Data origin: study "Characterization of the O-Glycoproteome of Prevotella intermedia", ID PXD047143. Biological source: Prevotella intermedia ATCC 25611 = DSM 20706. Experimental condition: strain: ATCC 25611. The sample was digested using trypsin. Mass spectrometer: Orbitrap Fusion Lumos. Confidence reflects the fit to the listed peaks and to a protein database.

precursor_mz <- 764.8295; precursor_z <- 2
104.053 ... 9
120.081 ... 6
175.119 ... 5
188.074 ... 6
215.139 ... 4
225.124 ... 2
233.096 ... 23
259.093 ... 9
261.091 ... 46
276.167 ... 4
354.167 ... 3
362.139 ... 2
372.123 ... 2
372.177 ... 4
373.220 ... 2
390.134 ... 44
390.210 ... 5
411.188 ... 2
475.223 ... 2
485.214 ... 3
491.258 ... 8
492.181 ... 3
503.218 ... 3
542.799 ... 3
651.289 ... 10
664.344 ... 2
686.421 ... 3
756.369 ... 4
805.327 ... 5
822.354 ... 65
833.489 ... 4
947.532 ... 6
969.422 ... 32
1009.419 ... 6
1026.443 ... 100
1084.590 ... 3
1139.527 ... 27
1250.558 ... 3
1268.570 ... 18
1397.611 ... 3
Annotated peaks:
y9 1026.443
y7 822.354
b2 261.091
b3 390.134
y8 969.422
y10 1139.527
a2 233.096
y11 1268.570
y5 651.289
int EE 259.093
Imm-M 104.053
y4 491.258
Imm-F 120.081
y9-NH3 1009.419
y1 175.119
y7-NH3 805.327
y3 390.210
int EEL 372.177
y2 276.167
int EEL-H2O 354.167
y11-H2O 1250.558
y8++ 485.214
y12 1397.611
b4 503.218
a4 475.223
b3-H2O 372.123
a3 362.139
Assignment: MEELGFGNC[+57.0215]TNTR
Probability: 99%
Alternatives: -
PTMs: carbamidomethylation on C9
Mass error: -0.1 ppm
Intensity explained: 91%
Bonds covered: 11 of 12
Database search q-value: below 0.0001
Observed mass: 1527.644 Da
Order not shown by the fragments: G7-N8